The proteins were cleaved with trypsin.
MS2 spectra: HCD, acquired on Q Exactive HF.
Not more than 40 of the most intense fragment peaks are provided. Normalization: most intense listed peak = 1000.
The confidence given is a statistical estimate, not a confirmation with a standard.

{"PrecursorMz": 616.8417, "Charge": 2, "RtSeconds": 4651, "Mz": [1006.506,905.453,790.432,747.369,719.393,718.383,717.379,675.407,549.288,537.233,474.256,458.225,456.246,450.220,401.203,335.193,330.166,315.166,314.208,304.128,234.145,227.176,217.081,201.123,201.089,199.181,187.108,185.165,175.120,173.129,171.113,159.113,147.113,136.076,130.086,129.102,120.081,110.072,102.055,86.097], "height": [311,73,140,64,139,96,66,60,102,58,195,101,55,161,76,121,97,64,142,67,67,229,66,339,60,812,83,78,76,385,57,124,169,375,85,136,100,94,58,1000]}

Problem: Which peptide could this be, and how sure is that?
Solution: IITDAGLVDTSK
Probability correct: 99%

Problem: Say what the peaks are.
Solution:
  86.097 L/I immonium
  129.102 y1-H2O
  130.086 y1-NH3
  147.113 y1
  171.113 int. GL
  199.181 a2
  217.081 int. TD
  227.176 b2
  234.145 y2
  330.166 int. ITD
  335.193 y3
  401.203 int. ITDA
  450.220 y4
  549.288 y5
  719.393 y7
  790.432 y8
  905.453 y9
  1006.506 y10

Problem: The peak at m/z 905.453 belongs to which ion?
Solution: Ion: y9. m/z: 905.453. Corresponds to the last 9 residues (DAGLVDTSK), charge 1+.

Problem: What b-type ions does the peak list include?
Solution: b2.